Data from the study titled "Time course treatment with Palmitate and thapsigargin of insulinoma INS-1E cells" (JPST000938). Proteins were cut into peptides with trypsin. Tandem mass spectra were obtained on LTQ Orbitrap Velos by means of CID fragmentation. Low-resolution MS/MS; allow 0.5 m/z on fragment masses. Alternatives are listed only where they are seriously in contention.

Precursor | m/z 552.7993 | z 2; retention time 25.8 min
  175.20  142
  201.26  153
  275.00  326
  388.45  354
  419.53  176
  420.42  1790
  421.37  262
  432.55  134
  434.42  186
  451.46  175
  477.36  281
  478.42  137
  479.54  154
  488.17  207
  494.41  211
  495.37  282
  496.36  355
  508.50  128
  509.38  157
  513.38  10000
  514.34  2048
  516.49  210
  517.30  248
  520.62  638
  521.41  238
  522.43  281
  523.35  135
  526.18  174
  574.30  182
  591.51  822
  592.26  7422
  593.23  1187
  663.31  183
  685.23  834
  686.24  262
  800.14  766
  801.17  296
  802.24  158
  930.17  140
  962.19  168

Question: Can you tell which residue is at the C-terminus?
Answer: R, that is, arginine.

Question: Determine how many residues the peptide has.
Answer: The peptide is 7 residues long.

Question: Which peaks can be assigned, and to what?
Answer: 175.20 = y_1; 420.42 = b_1; 421.37 = b_1 M+1; 477.36 = b_2; 495.37 = y_4-H2O; 496.36 = y_4-NH3; 513.38 = y_4; 514.34 = y_4 M+1; 592.26 = b_3; 593.23 = b_3 M+1; 685.23 = y_6; 686.24 = y_6 M+1

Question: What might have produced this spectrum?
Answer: [iTRAQ8plex]-DGDPLQR - 95%

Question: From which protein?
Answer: AP-1 complex subunit gamma (Ap1g2, A6KGZ0, Rattus norvegicus), residues 40 to 46; it is shared, with other genes numbering 1.

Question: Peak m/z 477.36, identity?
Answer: You are looking at b_2 at m/z 477.36, which corresponds to the first 2 residues (DG), charge 1+.